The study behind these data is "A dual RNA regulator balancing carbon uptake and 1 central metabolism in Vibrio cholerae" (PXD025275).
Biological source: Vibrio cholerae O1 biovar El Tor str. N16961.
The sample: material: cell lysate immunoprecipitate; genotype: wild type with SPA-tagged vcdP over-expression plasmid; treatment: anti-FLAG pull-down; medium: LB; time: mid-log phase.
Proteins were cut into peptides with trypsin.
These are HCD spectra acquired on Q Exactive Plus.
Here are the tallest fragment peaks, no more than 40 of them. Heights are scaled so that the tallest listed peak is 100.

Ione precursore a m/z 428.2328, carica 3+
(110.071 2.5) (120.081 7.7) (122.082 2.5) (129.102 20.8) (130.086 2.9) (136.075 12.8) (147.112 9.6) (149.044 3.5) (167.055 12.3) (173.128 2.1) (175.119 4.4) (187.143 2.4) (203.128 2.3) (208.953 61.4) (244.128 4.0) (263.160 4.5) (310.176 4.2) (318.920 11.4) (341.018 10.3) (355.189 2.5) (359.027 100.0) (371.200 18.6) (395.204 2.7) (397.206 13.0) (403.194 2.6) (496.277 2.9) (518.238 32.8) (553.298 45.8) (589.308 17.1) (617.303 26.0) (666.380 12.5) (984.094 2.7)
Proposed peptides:
  RVDM[Oxidation]VIGVSYK, 0.99
Chemical formula: C56H95N15O17S
Calculated monoisotopic mass: 1281.6751 Da
Precursor error: +1.1 ppm
Matched intensity: 50%
Cleavages seen: 8 of 10
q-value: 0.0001
Protein match: Small-conductance mechanosensitive channel (VC_0480, Q9KUN5)
Residues: 191-201
Taxon: Vibrio cholerae
Residues whose order the peaks leave open: R1-D3
Interpreted peaks:
* 147.11 = y1
* 310.18 = y2
* 397.21 = y3
* 496.28 = y4
* 553.30 = y5
* 666.38 = y6
* 371.20 = b3
* 518.24 = b4
* 617.30 = b5
* 129.10 = y1-H2O
* 130.09 = y1-NH3
* 120.08 = b2-NH3++
* 589.31 = a5
* 244.13 = GVS internal
* 136.08 = Y immonium